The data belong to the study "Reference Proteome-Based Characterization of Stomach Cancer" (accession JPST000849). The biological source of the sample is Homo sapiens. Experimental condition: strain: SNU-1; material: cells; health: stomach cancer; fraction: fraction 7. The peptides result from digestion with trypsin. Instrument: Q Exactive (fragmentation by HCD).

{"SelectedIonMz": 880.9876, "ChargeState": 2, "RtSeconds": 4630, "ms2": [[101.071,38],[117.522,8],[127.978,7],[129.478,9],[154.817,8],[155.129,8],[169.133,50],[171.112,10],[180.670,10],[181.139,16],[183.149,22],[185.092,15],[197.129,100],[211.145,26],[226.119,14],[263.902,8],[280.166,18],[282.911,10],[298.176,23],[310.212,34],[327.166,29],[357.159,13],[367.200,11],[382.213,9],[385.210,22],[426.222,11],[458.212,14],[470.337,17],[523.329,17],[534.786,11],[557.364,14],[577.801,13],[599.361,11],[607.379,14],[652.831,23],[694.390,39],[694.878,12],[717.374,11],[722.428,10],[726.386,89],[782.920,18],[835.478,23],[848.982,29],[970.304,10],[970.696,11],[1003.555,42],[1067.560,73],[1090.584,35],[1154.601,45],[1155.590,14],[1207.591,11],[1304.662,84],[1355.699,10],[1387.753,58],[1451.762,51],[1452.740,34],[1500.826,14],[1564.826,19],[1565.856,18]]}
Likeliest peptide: VPLPSLSPTM[Oxidation]QAGTIAR[Label:13C(6)]
Est. probability: 85%
Modified residues: oxidation on M10 and a heavy SILAC label on R17
Calculated monoisotopic mass: 1759.9598 Da
Precursor mass error: +0.5 ppm
Share of listed intensity explained: 56%
Cleavages seen: 7 of 16
Protein match: Dihydrolipoyllysine-residue acetyltransferase component of pyruvate dehydrogenase complex, mitochondrial (DLAT, P10515)
Location: 94-110
Neutral mass: 1759.961 Da
Interpreted peaks:
181.139,y1
523.329,y5
722.428,y7
1067.560,y10
1154.601,y11
577.801,y11 2+
1451.762,y14
726.386,y14 2+
1564.826,y15
782.920,y15 2+
197.129,b2
310.212,b3
607.379,b6
426.222,y8-H2O 2+
694.390,y14-CH4SO 2+
717.374,y14-H2O 2+
169.133,a2
848.982,parent-CH4SO 2+
183.149,int PL-CO
185.092,int PS
211.145,int PL
280.166,int LPS-H2O
298.176,int LPS
385.210,int PSLS
101.071,imm. Q